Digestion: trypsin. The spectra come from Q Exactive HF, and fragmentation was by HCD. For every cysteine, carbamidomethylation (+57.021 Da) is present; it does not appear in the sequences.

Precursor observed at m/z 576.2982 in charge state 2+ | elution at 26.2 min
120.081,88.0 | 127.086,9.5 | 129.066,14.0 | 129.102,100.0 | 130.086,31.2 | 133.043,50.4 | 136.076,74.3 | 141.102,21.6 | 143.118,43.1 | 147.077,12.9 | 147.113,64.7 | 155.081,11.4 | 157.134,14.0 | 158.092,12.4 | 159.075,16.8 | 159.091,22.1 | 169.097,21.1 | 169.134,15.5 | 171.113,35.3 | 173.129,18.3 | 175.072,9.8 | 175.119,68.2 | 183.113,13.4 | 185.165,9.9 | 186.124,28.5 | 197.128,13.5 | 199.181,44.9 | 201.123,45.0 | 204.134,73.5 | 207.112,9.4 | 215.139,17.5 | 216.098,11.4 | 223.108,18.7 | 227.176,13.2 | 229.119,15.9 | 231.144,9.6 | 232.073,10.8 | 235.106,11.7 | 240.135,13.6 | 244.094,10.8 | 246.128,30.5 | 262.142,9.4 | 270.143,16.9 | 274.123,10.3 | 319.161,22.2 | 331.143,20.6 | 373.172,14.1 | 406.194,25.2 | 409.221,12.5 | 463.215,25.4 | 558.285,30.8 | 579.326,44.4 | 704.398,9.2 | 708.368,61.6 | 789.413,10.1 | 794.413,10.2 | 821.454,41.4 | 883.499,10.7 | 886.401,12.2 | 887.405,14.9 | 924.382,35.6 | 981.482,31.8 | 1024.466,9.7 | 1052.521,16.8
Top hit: VACLEGIAYR (confidence 99%)
Theoretical neutral mass: 1150.5805 Da
Precursor error: +1.2 ppm
Bond coverage: 7 of 9
Order not fixed by the main ion series: G6-I7, A8-Y9
Peaks accounted for: 175.119 y1; 409.221 y3; 579.326 y5; 708.368 y6; 821.454 y7; 981.482 y8; 1052.521 y9; 171.113 b2; 331.143 b3; 158.092 y1-NH3; 143.118 a2; 133.043 Imm-C(cam); 136.076 Imm-Y